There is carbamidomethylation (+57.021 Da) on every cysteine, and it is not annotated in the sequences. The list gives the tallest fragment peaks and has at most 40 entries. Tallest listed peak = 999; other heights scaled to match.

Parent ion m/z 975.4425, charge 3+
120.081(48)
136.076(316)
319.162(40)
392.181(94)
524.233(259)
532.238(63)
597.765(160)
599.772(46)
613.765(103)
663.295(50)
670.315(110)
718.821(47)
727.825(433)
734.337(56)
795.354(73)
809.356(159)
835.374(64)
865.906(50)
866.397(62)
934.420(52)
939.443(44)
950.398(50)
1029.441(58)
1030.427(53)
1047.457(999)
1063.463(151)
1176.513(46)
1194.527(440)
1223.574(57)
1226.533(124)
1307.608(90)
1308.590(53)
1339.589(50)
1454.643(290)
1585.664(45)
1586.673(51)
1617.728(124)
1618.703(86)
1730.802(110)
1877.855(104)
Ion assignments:
mz,ion
319.162,y3
663.295,y6
734.337,y7
835.374,y8
950.398,y9
1047.457,y10
524.233,y10^2
1194.527,y11
597.765,y11^2
1307.608,y12
934.420,b8
1063.463,b9
532.238,b9^2
1226.533,b10
613.765,b10^2
670.315,b11^2
1454.643,b12
727.825,b12^2
1617.728,b13
809.356,b13^2
1730.802,b14
865.906,b14^2
1877.855,b15
939.443,b15^2
1029.441,y10-H2O
1030.427,y10-NH3
1176.513,y11-H2O
718.821,b12-H2O^2
392.181,internal-YLD
120.081,imm(F)
136.076,imm(Y)
Likeliest peptide: RLEDGSFEEYLDYLFPDTATDQGDK
Confidence in the match: 99%
Could also be: n/a
Molecular formula: C129H186N30O48 | Calculated mass: 2923.3036 Da | Error: +0.7 ppm | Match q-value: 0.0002 | From protein: Pre-mRNA-splicing factor cwf4 (cwf4, P87312) | Position in protein: 628-652 | Protein's organism: Schizosaccharomyces pombe | Neutral mass: 2923.306 Da | Stretches of unproven order: R1-E8, T20-Q22, G23-K25

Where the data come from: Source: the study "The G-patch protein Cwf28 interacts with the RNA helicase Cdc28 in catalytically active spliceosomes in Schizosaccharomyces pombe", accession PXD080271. The sample under study is from Schizosaccharomyces pombe. Experimental condition: strain: h- cwf28-TAP::KanMX4; genotype: Cwf28 C-terminally TAP-tagged; material: tandem affinity purification eluate from cells; treatment: bait: Cwf28-TAP; medium: YE + 5S, 32 °C; extract: tandem affinity purification, tryptic digest. Digestion: trypsin. Tandem mass spectra were obtained on LTQ Orbitrap Elite by means of HCD fragmentation.